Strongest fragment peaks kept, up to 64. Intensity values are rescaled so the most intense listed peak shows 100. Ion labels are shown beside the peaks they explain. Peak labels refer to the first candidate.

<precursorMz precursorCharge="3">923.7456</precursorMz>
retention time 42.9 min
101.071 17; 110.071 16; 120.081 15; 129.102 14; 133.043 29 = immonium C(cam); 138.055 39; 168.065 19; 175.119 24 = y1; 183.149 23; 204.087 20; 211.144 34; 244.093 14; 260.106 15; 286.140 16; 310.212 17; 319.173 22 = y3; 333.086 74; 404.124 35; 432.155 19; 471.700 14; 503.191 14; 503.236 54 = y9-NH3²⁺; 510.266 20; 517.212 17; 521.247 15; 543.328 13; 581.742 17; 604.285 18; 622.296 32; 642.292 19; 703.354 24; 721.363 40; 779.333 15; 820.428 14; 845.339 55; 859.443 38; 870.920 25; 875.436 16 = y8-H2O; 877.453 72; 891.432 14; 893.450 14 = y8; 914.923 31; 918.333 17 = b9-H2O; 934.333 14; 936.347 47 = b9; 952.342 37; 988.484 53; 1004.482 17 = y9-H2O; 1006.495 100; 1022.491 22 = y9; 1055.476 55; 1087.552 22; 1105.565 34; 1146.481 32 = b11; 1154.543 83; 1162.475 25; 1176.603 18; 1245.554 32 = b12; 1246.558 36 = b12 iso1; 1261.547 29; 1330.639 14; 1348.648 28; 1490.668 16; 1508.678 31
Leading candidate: DTC(+57.02)RGDSGSPLVC(+57.02)GDAVEGVVTW(+31.99)GSR
Reliability: 35%
Lower-ranked matches: nothing close
Observed mass: 2768.215 Da

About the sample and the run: Sample organism: Mus musculus. Recorded for this sample: material: blood plasma. The sample was digested using trypsin. Fragmentation used: HCD.